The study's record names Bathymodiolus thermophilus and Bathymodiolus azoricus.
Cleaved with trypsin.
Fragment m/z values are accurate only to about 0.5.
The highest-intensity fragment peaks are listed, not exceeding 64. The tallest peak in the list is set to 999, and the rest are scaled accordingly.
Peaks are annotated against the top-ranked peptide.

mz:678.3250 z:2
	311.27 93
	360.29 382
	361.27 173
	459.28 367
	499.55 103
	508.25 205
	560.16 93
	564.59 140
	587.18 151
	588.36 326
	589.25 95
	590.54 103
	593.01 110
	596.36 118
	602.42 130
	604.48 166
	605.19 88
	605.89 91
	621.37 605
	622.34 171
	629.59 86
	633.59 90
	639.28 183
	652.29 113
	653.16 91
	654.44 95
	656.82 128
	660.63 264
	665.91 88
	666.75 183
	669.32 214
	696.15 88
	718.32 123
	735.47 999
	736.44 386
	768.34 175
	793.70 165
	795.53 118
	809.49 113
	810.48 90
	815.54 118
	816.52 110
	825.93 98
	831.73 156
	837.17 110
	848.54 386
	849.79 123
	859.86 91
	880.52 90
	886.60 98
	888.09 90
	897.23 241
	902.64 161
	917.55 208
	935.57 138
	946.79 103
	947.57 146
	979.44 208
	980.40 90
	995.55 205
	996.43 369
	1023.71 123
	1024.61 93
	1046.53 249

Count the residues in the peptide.
Its length is 11 residues.

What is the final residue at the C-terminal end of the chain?
That is arginine (R).

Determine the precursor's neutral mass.
Using (m/z − 1.00728) × 2, the mass is 1354.635 Da.

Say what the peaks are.
y3 (360.29) | y4 (459.28) | y5 (588.36) | y6 (735.47) | y7 (848.54) | y8 (995.55) | b4 (508.25) | b5 (621.37) | b6 (768.34) | b8 (996.43) | b8-NH3 (979.44) | p-H2O++ (669.32) | y5 iso1 (589.25) | b5 iso1 (622.34) | y6 iso1 (736.44) | b8-NH3 iso1 (980.40)

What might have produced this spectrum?
- DMNFIFEVGQR | confident, 99%